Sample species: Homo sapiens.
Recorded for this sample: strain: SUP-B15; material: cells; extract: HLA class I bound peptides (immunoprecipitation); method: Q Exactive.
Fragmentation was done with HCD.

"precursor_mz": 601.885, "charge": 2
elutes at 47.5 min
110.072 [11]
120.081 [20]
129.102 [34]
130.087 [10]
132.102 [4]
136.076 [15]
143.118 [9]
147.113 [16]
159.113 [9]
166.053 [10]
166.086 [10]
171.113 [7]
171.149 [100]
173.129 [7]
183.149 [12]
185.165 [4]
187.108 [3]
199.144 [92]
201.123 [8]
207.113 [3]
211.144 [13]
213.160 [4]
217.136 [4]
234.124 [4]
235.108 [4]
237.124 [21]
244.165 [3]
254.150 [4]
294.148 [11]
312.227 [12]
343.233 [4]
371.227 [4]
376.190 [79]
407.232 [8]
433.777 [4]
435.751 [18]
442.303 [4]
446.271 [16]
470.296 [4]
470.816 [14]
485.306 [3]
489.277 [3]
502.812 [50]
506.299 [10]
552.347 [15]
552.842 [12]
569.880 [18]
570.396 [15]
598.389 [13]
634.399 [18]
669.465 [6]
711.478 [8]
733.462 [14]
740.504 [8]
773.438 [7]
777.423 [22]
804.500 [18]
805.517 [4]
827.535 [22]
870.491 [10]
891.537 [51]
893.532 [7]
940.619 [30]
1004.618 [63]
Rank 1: VVLSAVKVLM[Oxidation]K
Confidence in the match: 0.99
Alternative assignments: none found
Mods: oxidation on M10
Elemental formula: C55H103N13O14S
Matched intensity: 68%
Cleavages seen: 10 of 10
Order taken from the database: none
Peak annotations: 129.102 is y1-H2O, 130.087 is y1-NH3, 143.118 is internal-AV-CO, 147.113 is y1, 171.113 is internal-AV, 171.149 is a2, 173.129 is internal-LS-CO, 185.165 is internal-VL-CO, 199.144 is b2, 201.123 is internal-LS, 213.160 is internal-VL, 294.148 is y2, 312.227 is b3, 343.233 is y3-CH4SO, 371.227 is internal-VLSA, 407.232 is y3, 442.303 is a5, 446.271 is y8^2+, 470.296 is b5, 470.816 is y9-CH4SO^2+, 489.277 is y4-NH3, 502.812 is y9^2+, 506.299 is y4, 552.347 is y10^2+, 569.880 is p-CH4SO^2+, 570.396 is y5-CH4SO, 634.399 is y5, 669.465 is y6-CH4SO, 733.462 is y6, 740.504 is y7-CH4SO, 804.500 is y7, 827.535 is y8-CH4SO, 891.537 is y8, 940.619 is y9-CH4SO, 1004.618 is y9